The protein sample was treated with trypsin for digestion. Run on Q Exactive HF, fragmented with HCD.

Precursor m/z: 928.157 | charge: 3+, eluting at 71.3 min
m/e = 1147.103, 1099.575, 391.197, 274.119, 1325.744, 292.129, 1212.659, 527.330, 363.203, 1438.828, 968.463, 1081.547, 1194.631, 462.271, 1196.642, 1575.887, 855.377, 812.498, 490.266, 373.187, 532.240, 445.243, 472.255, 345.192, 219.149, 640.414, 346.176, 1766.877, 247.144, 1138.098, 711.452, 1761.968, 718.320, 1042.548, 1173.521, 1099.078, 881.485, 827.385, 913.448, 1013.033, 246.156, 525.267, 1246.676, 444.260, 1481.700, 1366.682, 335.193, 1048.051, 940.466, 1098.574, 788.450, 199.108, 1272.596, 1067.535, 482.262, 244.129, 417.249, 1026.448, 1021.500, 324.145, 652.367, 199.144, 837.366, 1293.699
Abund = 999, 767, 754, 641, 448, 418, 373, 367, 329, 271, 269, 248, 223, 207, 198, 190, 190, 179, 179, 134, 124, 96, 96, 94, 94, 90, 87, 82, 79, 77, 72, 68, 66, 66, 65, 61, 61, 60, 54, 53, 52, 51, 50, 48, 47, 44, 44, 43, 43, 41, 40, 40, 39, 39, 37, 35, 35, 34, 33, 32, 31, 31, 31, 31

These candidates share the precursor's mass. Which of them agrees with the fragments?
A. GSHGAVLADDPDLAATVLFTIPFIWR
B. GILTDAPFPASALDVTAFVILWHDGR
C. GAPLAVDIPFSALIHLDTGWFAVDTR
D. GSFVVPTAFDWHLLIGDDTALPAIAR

It is D, GSFVVPTAFDWHLLIGDDTALPAIAR. b and y ions with a match: 1 for A, 0 for B, 4 for C and 22 for D.

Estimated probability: 99%
Ion assignments: 1147.10 = y21++ | 1099.58 = y11 | 391.20 = b4 | 274.12 = b3-H2O | 1325.74 = y13 | 292.13 = b3 | 1212.66 = y12 | 527.33 = y5 | 363.20 = a4 | 1438.83 = y14 | 462.27 = a5 | 1196.64 = y22++ | 1575.89 = y15 | 812.50 = y8 | 490.27 = b5 | 373.19 = b4-H2O | 532.24 = int PTAFD | 472.26 = b5-H2O | 219.15 = int FV-CO | 640.41 = y6 | 247.14 = int FV | 1138.10 = y21-H2O++ | 711.45 = y7 | 1761.97 = y16 | 718.32 = int PTAFDW | 1042.55 = y10 | 1099.08 = y20++ iso1 | 881.49 = y16++ | 246.16 = y2 | 1048.05 = y19++ | 1098.57 = y20++ | 788.45 = y15++ | 199.11 = int PT | 1021.50 = b10 | 324.15 = int WH | 199.14 = int VV